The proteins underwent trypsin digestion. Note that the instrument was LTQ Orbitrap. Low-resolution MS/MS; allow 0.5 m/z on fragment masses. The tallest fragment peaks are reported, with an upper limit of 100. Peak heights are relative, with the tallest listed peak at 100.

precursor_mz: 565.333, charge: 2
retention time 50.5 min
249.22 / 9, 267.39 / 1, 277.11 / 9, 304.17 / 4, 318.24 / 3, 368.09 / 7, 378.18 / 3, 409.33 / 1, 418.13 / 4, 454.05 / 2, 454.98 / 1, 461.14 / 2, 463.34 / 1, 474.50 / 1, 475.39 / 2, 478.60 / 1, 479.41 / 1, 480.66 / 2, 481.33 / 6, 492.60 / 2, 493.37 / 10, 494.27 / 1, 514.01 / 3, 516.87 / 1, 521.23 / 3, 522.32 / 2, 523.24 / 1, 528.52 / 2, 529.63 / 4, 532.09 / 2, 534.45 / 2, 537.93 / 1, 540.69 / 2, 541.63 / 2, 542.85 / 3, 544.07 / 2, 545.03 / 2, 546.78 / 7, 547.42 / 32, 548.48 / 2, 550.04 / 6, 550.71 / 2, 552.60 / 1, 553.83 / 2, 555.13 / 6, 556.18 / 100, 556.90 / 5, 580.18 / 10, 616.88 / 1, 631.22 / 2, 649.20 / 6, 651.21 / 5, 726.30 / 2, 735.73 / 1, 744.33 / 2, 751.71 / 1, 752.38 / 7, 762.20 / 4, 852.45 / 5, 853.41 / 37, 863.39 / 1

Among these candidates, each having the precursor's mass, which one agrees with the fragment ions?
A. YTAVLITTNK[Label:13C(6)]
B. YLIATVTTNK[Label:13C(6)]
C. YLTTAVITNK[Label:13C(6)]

C. b and y ion matches: 5 for A, 7 for B and 14 for C.

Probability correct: 99%
Assigned peaks: 249.22: a2 or y2-H2O | 277.11: b2 | 368.09: y3 | 378.18: b3 | 461.14: b4-H2O | 481.33: y4 | 532.09: b5-H2O | 550.04: b5 | 556.18: p-H2O^2 | 580.18: y5 | 631.22: b6-H2O | 649.20: b6 | 651.21: y6 | 744.33: b7-H2O | 752.38: y7 | 762.20: b7 | 853.41: y8